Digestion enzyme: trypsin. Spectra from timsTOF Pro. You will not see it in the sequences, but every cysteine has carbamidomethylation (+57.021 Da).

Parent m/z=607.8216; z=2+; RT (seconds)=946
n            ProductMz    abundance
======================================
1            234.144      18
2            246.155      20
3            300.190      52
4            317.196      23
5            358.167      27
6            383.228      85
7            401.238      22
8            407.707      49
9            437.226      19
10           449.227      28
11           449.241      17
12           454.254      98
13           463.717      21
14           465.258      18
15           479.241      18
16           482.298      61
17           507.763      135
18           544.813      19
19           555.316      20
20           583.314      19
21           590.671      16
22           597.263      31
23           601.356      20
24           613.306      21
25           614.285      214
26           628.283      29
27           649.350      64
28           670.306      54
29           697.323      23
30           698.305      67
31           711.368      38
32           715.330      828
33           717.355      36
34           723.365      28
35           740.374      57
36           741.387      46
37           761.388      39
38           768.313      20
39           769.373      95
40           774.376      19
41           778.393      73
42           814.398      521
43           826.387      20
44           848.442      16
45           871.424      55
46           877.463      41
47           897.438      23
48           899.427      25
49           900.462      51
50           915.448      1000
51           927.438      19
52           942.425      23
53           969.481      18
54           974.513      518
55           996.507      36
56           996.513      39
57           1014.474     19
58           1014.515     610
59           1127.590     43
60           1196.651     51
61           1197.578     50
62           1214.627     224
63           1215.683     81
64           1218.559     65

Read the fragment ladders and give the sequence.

With m/z 607.8216 and charge 2+, the precursor has a neutral mass of 1213.629 Da.

In the y series, reading runs from the C-terminus and begins at water plus a proton (19.018):
y2 246.155: +227.137 = possibly A + R, or L/I + N, or Q + V
y3 317.196: +71.041 = A
y4 454.254: +137.058 = H
y5 614.285: +160.031 = C(+57.02)
y6 715.330: +101.045 = T
y7 814.398: +99.068 = V
y9 1014.515: +200.117 = possibly L/I + S, or T + V
y10 1127.590: +113.075 = L/I
Mass difference, last y ion to MH+: 87.05 = S

Reading from the N-terminal end, the b series starts at a proton (1.007):
b 401.238: +400.231 = a gap, not read here
b 601.356: +200.118 = possibly L/I + S, or T + V
b 761.388: +160.032 = C(+57.02)
b 969.481: +208.093 = possibly A + H
Taking water and the last b ion from MH+ leaves 227.14 = possibly A + R, or K + V, or L/I + N, or Q + V

What the steps support is SL<200.117>VTCHA<227.137>; they leave the rest open. L = Leu or Ile.

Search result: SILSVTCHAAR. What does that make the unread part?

Gap 200.117 -> LS (200.116)
Gap 227.137 -> AR (227.138)
Whole peptide: calculated 1213.624 Da, measured 1213.629.

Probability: 0.99
Labelled peaks: y2+ at 246.155; internal LSV at 300.190; y3+ at 317.196; y6++ at 358.167; b4-H2O+ at 383.228; b4+ at 401.238; y7++ at 407.707; y4-NH3+ at 437.226; y4+ at 454.254; b5-H2O+ at 482.298; y9++ at 507.763; y5-NH3+ at 597.263; b6+ at 601.356; y5+ at 614.285; y6-H2O+ at 697.323; y6-NH3+ at 698.305; y6+ at 715.330; b7+ at 761.388; y7+ at 814.398; b9+ at 969.481; y9-H2O+ at 996.507; y9+ at 1014.515; y10+ at 1127.590; precursor+ at 1214.627
Likely interfering peptide: KIPVESNTISK (2+), giving y2+ at 234.144; y6+ at 649.350; y7+ at 778.393; y8+ at 877.463; y9+ at 974.513